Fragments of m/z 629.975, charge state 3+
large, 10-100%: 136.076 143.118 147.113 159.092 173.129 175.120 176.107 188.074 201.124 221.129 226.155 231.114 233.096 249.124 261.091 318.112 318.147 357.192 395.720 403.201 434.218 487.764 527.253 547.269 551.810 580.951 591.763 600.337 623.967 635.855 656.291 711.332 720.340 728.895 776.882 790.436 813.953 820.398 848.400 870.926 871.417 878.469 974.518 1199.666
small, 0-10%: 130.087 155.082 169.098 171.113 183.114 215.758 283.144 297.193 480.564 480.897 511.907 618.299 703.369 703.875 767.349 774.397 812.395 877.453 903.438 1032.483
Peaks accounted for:
- 175.12: y1
- 221.13: a2
- 231.11: b2-H2O
- 249.12: b2
- 318.15: b3-H2O
- 434.22: y7^2+
- 527.25: y9^2+
- 547.27: y14^3+
- 580.95: y15^3+
- 623.97: parent-H2O^3+
- 656.29: y11^2+
- 711.33: y6
- 720.34: y12^2+
- 776.88: y13^2+
- 820.40: y14^2+
- 848.40: b15-H2O^2+
- 870.93: y15^2+
Candidate: FTSIKEEADRFSAAC[Carbamidomethyl]R [99%]
Modified residues: carbamidomethylation on C15 | Elemental formula: C80H126N24O27S | Theoretical neutral mass: 1886.8945 Da | Matched intensity: 32% | Backbone bonds with an ion: 9 of 15 | Precursor neutral mass: 1886.903 Da

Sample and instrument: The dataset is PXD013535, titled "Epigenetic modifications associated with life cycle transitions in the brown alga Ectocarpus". The origin of the sample is Ectocarpus siliculosus. The sample: strain: Ec32; material: histones from isolated nuclei; extract: acid-extracted histones, SDS-PAGE gel band, protease digest. Protease: trypsin. Tandem mass spectra were obtained on Q Exactive HF-X by means of HCD fragmentation.